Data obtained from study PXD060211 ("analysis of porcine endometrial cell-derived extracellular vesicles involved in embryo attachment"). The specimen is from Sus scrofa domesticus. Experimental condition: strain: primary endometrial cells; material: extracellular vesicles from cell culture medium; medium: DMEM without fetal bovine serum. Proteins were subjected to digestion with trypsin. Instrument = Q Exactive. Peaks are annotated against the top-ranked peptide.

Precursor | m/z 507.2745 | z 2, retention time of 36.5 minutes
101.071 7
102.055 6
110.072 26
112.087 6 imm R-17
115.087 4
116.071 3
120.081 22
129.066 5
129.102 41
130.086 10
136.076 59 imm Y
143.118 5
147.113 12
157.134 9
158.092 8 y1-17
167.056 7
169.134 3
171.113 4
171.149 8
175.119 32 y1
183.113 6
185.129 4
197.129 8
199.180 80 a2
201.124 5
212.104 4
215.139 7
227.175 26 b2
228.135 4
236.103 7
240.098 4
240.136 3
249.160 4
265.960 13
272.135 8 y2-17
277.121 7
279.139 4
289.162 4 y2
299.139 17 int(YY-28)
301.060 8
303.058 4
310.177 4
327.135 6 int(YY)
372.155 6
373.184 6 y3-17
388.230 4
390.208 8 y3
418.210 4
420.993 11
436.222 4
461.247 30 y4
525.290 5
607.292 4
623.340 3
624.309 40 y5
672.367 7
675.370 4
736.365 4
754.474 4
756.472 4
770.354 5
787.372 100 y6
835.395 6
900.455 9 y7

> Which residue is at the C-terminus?
Residue: arginine (R).

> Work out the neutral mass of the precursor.
The m/z less the proton mass (1.00728), all multiplied by 2, is 1012.534 Da.

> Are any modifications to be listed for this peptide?
The answer is no.

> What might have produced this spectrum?
LIYYATNR
Reliability: 99%